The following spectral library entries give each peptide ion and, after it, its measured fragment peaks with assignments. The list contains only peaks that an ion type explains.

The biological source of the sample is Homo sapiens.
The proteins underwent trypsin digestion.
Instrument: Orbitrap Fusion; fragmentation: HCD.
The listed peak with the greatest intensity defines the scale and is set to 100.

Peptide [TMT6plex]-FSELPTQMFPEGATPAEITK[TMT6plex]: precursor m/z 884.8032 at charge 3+
120.080, 20 F immonium; 141.102, 4 int PA-CO; 169.096, 8 int PA; 171.113, 3 int PT-CO
181.097, 17 int PT-H2O; 199.107, 16 int PT; 227.102, 15 int PE; 230.170, 19 tag ion
284.123, 20 int PEG; 298.137, 11 int PAE; 309.154, 14 int PTQ-H2O; 327.166, 22 int PTQ
355.163, 11 int PEGA; 376.274, 17 y1; 377.238, 6 b1; 444.270, 3 y6 2+
456.208, 5 int PEGAT; 458.204, 5 int PTQM; 464.273, 4 b2; 477.322, 28 y2
565.321, 5 a3; 590.407, 21 y3; 593.311, 41 b3; 678.397, 10 a4
706.395, 100 b4; 719.448, 13 y4; 790.482, 9 y5; 886.482, 13 b6-H2O
887.537, 62 y6; 904.494, 10 b6; 988.590, 11 y7; 1004.560, 10 a7
1014.538, 4 b7-H2O; 1032.549, 28 b7; 1116.635, 6 y9; 1135.601, 4 a8
1163.594, 18 b8; 1310.653, 11 b9; 1324.726, 3 y11-H2O; 1342.723, 16 y11
Probability: 99%

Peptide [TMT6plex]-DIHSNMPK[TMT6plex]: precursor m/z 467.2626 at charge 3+
202.082, 10 int SN; 230.170, 48 tag ion; 237.167, 13 y2 2+; 251.149, 4 int IH
298.172, 47 b3 2+; 332.684, 25 b4-H2O 2+; 341.689, 29 b4 2+; 345.196, 52 b1
376.274, 47 y1; 389.706, 22 b5-H2O 2+; 390.201, 11 b5-NH3 2+; 398.710, 19 b5 2+
430.285, 20 a2; 458.280, 61 b2; 473.327, 100 y2; 567.347, 5 a3
595.339, 10 b3; 604.370, 6 y3; 664.354, 3 b4-H2O; 682.372, 3 b4
718.407, 4 y4; 768.419, 3 a5; 796.407, 6 b5; 805.442, 6 y5
Probability: 99%

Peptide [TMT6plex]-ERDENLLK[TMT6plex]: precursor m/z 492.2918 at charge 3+
230.169, 50 tag ion; 258.159, 9 b2 2+; 315.673, 34 b3 2+; 359.214, 10 b1
376.276, 100 y1; 380.194, 17 b4 2+; 437.218, 40 b5 2+; 486.621, 6 parent-NH3 3+
489.358, 79 y2; 498.278, 7 b2-NH3; 550.300, 23 b7 2+; 558.829, 10 y7 2+
602.438, 26 y3; 613.312, 35 b3-NH3; 716.486, 17 y4; 742.352, 24 b4-NH3
856.397, 39 b5-NH3; 873.426, 9 b5; 958.514, 18 a6; 969.478, 10 b6-NH3
986.504, 13 b6; 1099.600, 11 b7
Probability: 99%

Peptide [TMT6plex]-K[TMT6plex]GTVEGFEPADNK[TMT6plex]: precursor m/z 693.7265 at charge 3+
120.080, 22 F immonium; 141.102, 13 int PA-CO; 169.097, 12 int PA; 230.170, 69 tag ion
284.123, 8 int PAD; 322.728, 5 b2 2+; 373.251, 26 b3 2+; 376.275, 25 y1
387.220, 27 y5 2+; 422.786, 17 b4 2+; 487.307, 51 b5 2+; 490.318, 78 y2
515.817, 83 b6 2+; 587.431, 9 b1; 588.323, 5 y3-NH3; 589.351, 44 b7 2+
605.343, 49 y3; 653.872, 55 b8 2+; 676.381, 36 y4; 687.720, 4 parent-H2O 3+
702.394, 8 b9 2+; 717.502, 4 a3; 745.497, 11 b3; 755.424, 5 y5-H2O
756.413, 5 y5-NH3; 773.434, 100 y5; 795.428, 4 b11 2+; 844.572, 8 b4
884.461, 7 y6-H2O; 902.470, 10 y6; 945.613, 6 a5; 973.605, 12 b5
1030.627, 19 b6; 1049.546, 5 y7; 1106.560, 10 y8; 1177.692, 14 b7
1235.603, 4 y9; 1278.746, 13 a8; 1306.741, 21 b8
Probability: 99%

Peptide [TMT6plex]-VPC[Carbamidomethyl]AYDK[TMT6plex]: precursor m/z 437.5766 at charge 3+
133.043, 5 C(cam) immonium; 136.075, 100 Y immonium; 230.170, 43 tag ion; 258.090, 3 int PC[Carbamidomethyl]
301.244, 8 a1; 329.238, 41 b1; 376.274, 86 y1; 426.291, 16 b2
491.302, 30 y2; 558.327, 5 a3; 586.322, 14 b3; 629.360, 5 a4
654.363, 12 y3; 657.360, 6 b4; 725.408, 4 y4
Probability: 99%

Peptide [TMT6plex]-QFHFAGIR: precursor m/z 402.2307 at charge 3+
120.080, 100 F immonium; 143.118, 12 int GI-CO; 158.092, 15 y1-NH3; 171.112, 6 int GI
175.118, 38 y1; 191.117, 5 int FA-CO; 219.112, 6 int FA; 230.169, 30 tag ion
242.150, 3 int AGI; 257.140, 9 int FH-CO; 271.175, 8 y2-NH3; 276.133, 12 int FAG
285.133, 5 int FH; 288.201, 5 y2; 321.681, 13 b3 2+; 328.197, 12 y3-NH3
330.232, 22 a1; 345.224, 19 y3; 350.697, 5 y6 2+; 358.227, 100 b1
395.213, 3 b4 2+; 398.249, 2 y4-H2O; 399.234, 7 y4-NH3; 416.260, 52 y4
430.733, 2 b5 2+; 459.241, 2 b6 2+; 477.300, 29 a2; 505.296, 70 b2
546.305, 3 y5-NH3; 563.328, 55 y5; 614.356, 8 a3; 642.354, 13 b3
700.381, 6 y6
Probability: 99%